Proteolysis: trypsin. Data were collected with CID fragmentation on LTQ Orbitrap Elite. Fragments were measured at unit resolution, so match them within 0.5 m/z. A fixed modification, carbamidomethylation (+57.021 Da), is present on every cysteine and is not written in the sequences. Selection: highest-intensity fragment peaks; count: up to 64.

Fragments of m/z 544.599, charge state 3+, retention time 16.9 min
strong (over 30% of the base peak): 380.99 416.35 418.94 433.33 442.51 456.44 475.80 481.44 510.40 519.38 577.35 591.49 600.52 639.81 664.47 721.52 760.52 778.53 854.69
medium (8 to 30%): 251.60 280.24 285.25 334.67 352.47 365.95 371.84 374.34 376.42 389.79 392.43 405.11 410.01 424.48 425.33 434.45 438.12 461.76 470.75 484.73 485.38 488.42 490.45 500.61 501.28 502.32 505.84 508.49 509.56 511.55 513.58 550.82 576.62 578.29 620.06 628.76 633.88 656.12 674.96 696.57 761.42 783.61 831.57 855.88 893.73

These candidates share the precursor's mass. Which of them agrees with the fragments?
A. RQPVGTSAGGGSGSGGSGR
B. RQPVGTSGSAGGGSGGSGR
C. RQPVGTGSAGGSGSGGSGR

C, sequence RQPVGTGSAGGSGSGGSGR. Matched b and y fragment ions: 16 for A, 14 for B and 20 for C.

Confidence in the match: very high, 99%
Peak assignments: 285.25 b2, 376.42 y4, 389.79 y10^2+, 392.43 b8^2+, 425.33 y11^2+, 433.33 y5, 434.45 y5 iso1, 456.44 b10^2+, 481.44 b4, 576.62 y15^2+, 577.35 y7, 578.29 y7 iso1, 600.52 b14^2+, 664.47 y8, 696.57 b7, 721.52 y9, 778.53 y10, 783.61 b8, 854.69 b9, 855.88 b9 iso1